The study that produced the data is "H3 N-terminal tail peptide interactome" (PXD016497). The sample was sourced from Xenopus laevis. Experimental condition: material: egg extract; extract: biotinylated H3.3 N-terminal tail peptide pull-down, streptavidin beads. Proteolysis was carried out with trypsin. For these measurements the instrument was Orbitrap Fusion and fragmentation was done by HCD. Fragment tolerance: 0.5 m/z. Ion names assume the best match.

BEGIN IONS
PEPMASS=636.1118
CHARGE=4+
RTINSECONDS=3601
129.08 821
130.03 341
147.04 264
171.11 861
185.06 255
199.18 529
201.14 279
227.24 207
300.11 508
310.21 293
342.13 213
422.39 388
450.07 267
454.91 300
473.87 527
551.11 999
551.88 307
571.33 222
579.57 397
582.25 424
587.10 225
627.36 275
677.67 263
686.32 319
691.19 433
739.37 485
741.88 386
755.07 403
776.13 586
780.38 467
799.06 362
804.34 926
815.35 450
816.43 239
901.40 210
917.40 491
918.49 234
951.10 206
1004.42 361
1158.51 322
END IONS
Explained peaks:
147.04,y1
310.21,y2
342.13,y5^2
780.38,y6
454.91,y7^2
741.88,y13^2
951.10,y17^2
677.67,y18^3
739.37,y20^3
199.18,b2
473.87,b9^2
587.10,b11^2
129.08,y1-18
171.11,a2
Peptide call: VVQGKEPAHLISLFGGKPM(ox)IIYK (99%)
Modifications: oxidation on M19
Molecular formula: C119H193N29O30S
Theoretical neutral mass: 2540.4189 Da
Precursor error: -0.3 ppm
Bonds covered: 12 of 22
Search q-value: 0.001
Neutral mass: 2540.418 Da